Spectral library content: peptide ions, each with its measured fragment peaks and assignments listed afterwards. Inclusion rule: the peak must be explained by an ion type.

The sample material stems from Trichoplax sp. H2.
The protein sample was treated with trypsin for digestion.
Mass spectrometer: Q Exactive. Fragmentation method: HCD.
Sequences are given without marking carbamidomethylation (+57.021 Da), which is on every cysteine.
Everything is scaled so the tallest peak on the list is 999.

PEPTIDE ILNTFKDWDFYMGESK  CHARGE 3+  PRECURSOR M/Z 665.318
1277.50|168 "y10"
861.38|166 "y7"
814.43|121 "b7-H2O"
714.30|157 "y6"
551.25|463 "y5"
420.21|141 "y4"
234.14|381 "y2"
227.17|220 "b2"
199.18|999 "a2"
147.11|230 "y1"
Confidence: secure

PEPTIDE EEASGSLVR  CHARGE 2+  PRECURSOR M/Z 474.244
689.39|493 "y7"
618.36|784 "y6"
600.35|62 "y6-H2O"
531.32|999 "y5"
513.31|75 "y5-H2O"
387.27|214 "y3"
336.19|64 "y7-H2O++"
312.12|166 "b3-H2O"
274.19|280 "y2"
259.09|298 "b2"
241.08|653 "b2-H2O"
231.10|667 "a2"
175.12|977 "y1"
158.09|61 "y1-NH3"
102.06|521 "a1"
86.10|661 "L/I immonium"
84.04|844 "E-H2O immonium"
72.08|248 "V immonium"
Confidence: secure